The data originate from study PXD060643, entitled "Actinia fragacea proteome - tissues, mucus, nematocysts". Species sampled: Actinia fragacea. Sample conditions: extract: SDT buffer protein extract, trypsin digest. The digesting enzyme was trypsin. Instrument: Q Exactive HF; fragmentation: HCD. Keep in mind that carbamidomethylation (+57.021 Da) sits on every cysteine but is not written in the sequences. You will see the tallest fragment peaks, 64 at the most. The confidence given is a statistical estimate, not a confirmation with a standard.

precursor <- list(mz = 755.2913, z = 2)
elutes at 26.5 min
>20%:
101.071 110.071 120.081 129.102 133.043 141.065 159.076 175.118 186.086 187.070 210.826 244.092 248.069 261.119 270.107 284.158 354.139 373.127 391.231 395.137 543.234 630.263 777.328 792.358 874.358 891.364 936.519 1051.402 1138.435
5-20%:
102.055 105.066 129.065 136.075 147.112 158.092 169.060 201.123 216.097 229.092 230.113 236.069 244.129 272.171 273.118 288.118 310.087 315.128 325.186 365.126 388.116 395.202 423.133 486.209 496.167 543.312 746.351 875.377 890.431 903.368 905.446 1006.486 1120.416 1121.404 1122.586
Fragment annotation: y2 +GC 236.07 | y3 +H 373.13 | y4 +L 486.21 | y5 +G 543.23 | y6 +S 630.26 | y7 +F 777.33 | y9 +CN 1051.40 | y10 +S 1138.44 | b2 +GE 187.07 | b3 +G 244.09 | y10-NH3 1121.40 | b2-H2O 169.06 | b4-H2O 354.14 | a2 159.08 | a3 216.10 | internal GQ-CO 158.09 | internal GQ 186.09 | internal SC 248.07 | internal GQS 273.12 | internal EGQ 315.13 | internal SGLH 395.20 | imm(Q) 101.07 | imm(E) 102.06 | imm(H) 110.07 | imm(F) 120.08 | imm(C(cam)) 133.04
Possible sequences:
1) GEGQSCNFSGLHGC (0.99)
Mods: only the fixed ones
Chemical formula: C59H88N20O23S2
Calculated mass: 1508.5773 Da
Share of listed intensity explained: 55%
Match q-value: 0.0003
Protein match: Uncharacterized protein LOC116296194 (LOC116296194, A0A6P8HUF2)
Protein positions: 56-69
Precursor neutral mass: 1508.568 Da
Stretches of unproven order: G1-E2, C6-N7, G13-C14